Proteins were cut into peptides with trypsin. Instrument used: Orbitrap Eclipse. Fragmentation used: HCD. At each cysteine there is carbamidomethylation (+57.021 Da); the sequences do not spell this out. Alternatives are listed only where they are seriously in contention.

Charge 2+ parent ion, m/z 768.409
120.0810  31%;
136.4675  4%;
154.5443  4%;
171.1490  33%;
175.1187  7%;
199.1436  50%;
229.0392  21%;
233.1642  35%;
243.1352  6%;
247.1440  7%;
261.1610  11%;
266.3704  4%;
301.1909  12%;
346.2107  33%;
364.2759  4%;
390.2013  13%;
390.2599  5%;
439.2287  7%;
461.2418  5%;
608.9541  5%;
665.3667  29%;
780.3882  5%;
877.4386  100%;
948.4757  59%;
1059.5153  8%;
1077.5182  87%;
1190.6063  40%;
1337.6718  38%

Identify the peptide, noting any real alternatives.
VVFIEAPDFETLR
P(correct): 99%

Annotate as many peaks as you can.
imm. F (120.08); a2 (171.15); y1 (175.12); b2 (199.14); int. FI-CO (233.16); int. IE (243.14); int. VF (247.14); int. FI (261.16); b3 (346.21); int. FIE (390.20); y7^2+ (439.23); int. FIEA (461.24); y5 (665.37); y6 (780.39); y7 (877.44); y8 (948.48); y9-H2O (1059.52); y9 (1077.52); y10 (1190.61); y11 (1337.67)

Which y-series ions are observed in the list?
y1, y5, y6, y7, y8, y9, y10 and y11.

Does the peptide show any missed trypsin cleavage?
Missed sites: 0.

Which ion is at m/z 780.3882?
The peak at m/z 780.3882 is the ion y6, which here means the last 6 residues (DFETLR), charge 1+.